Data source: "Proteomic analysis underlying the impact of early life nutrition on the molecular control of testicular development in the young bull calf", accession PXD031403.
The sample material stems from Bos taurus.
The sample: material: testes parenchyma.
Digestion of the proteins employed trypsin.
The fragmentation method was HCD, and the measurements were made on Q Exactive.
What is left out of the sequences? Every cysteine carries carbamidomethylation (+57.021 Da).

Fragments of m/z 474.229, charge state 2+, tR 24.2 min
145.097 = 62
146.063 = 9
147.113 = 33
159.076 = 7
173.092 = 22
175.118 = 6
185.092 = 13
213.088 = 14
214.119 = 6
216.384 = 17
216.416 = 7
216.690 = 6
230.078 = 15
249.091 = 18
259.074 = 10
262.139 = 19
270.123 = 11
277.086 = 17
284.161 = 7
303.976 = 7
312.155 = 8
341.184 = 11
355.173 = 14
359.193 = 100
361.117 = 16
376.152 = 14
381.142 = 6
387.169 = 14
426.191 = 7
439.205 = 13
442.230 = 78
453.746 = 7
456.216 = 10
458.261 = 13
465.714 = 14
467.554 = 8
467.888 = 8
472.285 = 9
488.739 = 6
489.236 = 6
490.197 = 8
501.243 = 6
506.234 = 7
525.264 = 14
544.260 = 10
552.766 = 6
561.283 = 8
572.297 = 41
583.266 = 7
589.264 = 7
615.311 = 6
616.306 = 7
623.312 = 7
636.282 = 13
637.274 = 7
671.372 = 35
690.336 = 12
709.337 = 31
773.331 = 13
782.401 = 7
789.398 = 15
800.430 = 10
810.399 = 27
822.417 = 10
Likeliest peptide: M[Oxidation]EVNVPDK
Est. probability: 0.99
Alternative assignments: none close
Mods: oxidation on M1; Chemical formula: C39H66N10O15S; Calculated mass: 946.4430 Da; Share of listed intensity explained: 47%; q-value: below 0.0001; Organism: Bos taurus; Neutral mass: 946.443 Da; Order taken from the database: M1-E2
Ion assignments:
ion	m/z
y(3)	359.193
precursor-64^2	442.230
y(5)	572.297
y(6)	671.372
y(1)	147.113
y(2)	262.139
a(2)	249.091
b(2)	277.086
b(5)-64	525.264
precursor-17^2	465.714
b(3)	376.152
b(2)-64	213.088
y(4)	458.261
y(3)-18	341.184
b(2)-18	259.074
b(4)	490.197
b(3)-64	312.155
b(5)	589.264
y(7)-18	782.401